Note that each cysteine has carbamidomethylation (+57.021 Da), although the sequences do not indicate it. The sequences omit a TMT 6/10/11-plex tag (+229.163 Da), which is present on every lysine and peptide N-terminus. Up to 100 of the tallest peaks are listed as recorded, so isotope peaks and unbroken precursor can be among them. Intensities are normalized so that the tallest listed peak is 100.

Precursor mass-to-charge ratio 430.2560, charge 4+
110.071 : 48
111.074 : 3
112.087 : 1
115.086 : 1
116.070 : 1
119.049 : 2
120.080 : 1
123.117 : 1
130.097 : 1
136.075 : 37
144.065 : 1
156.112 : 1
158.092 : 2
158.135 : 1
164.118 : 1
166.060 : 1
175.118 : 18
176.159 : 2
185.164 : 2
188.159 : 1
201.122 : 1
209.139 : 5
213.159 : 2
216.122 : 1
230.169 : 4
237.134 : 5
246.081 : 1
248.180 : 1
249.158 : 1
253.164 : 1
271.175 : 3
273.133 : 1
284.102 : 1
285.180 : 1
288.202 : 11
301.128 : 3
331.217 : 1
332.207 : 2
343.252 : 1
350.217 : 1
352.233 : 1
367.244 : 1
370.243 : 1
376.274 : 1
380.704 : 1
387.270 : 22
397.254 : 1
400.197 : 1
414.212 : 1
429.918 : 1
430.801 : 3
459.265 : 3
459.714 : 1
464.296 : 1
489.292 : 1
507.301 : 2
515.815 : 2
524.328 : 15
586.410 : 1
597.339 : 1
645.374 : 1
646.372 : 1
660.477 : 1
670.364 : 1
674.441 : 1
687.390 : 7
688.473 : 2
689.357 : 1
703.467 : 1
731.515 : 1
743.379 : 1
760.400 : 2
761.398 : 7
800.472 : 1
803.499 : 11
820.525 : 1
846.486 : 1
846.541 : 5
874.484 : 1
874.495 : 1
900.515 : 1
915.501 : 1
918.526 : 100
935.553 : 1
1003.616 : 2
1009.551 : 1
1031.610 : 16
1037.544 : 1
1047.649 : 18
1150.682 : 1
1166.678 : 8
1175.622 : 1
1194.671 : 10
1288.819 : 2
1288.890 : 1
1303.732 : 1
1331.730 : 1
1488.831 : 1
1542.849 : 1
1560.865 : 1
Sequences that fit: {"TKDDIYHVLR": "confident"}
Intensity explained: 82%; Backbone bonds with an ion: 9 of 9; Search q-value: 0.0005; From protein: Serine/threonine-protein phosphatase 4 regulatory subunit 1 (NEMVEDRAFT_v1g117911, A7SGX4); Position in protein: 52-61; Order not shown by the fragments: none
Ions assigned:
y1 175.118
y2 288.202
y3 387.270
y4 524.328
y5 687.390
y6 800.472
y7 915.501
b1 331.217
b2 688.473
b3 803.499
b4 918.526
b5 1031.610
b6 1194.671
b7 1331.730
y1-17 158.092
y2-17 271.175
y3-17 370.243
y4-17 507.301
y5-17 670.364
b4-18 900.515
a2 660.477
a5 1003.616
a6 1166.678
a7 1303.732
int(VL-28) 185.164
int(HV-28) 209.139
int(VL) 213.159
int(HV) 237.134
int(YH-28) 273.133
int(YH) 301.128
int(HVL) 350.217
int(YHV) 400.197
int(IYH) 414.212
H immonium 110.071
R-17 immonium 112.087
Y immonium 136.075
whole tag 230.169
H immonium isotope 111.074

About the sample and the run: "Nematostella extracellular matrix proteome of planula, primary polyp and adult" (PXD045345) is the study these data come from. Taxonomy: Nematostella vectensis. Conditions of this sample: material: decellularized mesoglea (extracellular matrix). The protease here was trypsin. For these measurements the instrument was Q Exactive.